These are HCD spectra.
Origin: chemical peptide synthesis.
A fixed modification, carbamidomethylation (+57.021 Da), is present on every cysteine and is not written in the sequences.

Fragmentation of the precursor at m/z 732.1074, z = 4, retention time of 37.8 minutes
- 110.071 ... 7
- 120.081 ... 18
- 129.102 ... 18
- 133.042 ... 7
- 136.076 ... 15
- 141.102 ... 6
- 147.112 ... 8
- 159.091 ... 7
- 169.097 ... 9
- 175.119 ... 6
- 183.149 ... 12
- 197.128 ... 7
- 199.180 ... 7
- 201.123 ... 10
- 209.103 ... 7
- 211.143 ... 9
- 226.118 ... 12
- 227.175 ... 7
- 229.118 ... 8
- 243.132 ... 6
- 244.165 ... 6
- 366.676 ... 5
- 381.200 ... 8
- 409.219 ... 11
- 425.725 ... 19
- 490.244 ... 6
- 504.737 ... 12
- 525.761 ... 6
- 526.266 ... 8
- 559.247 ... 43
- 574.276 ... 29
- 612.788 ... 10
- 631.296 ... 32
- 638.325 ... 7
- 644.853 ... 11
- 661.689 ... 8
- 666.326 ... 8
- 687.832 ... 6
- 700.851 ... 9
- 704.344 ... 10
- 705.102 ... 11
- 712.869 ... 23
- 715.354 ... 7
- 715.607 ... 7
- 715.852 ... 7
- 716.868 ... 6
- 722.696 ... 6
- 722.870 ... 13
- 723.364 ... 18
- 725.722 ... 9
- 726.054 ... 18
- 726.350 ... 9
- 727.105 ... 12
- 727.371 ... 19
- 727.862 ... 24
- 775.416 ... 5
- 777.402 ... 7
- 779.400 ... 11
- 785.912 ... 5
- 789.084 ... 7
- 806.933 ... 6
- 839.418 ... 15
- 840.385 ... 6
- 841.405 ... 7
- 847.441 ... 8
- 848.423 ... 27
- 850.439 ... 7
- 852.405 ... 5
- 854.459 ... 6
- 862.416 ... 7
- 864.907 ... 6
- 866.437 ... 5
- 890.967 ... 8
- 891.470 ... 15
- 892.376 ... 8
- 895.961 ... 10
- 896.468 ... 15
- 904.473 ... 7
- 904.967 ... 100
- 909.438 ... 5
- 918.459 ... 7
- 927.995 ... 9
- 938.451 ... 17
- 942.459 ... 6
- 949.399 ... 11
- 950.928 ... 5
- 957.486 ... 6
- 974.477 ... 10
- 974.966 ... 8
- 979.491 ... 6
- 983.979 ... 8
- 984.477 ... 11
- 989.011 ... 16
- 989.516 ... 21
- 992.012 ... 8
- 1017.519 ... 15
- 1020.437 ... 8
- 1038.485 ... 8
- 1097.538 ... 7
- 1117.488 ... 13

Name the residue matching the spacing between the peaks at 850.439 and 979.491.
Observed 129.052, residue mass 129.043, matched to glutamate (E).

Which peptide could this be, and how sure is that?
* HASLPSSVAEAFARPSSLPAGCTGPACAR (0.99)

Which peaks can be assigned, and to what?
  110.071 immonium H
  120.081 immonium F
  133.042 immonium C(cam)
  141.102 int PA-CO
  169.097 int PA
  175.119 y1
  183.149 int LP-CO
  201.123 int SL
  209.103 b2
  211.143 int LP
  226.118 int PAG
  366.676 y7^2
  381.200 b8-H2O^2
  409.219 b4
  425.725 b9^2
  490.244 b10^2
  525.761 b11^2
  526.266 b11^2 iso1
  559.247 y11^2
  574.276 y5
  631.296 y6
  712.869 b14^2
  779.400 b8
  839.418 b17-H2O^2
  848.423 b17^2
  850.439 b9
  864.907 y17^2
  892.376 y8
  895.961 b18-H2O^2
  896.468 b18-H2O^2 iso1
  904.967 b18^2
  938.451 y18^2
  949.399 y9
  979.491 b10
  989.011 b20^2
  989.516 b20^2 iso1
  1017.519 b21^2
  1020.437 y10
  1038.485 y20^2
  1097.538 b22^2
  1117.488 y11

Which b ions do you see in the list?
b2, b4, b8, b9, b10, b11, b14, b17, b18, b20, b21 and b22.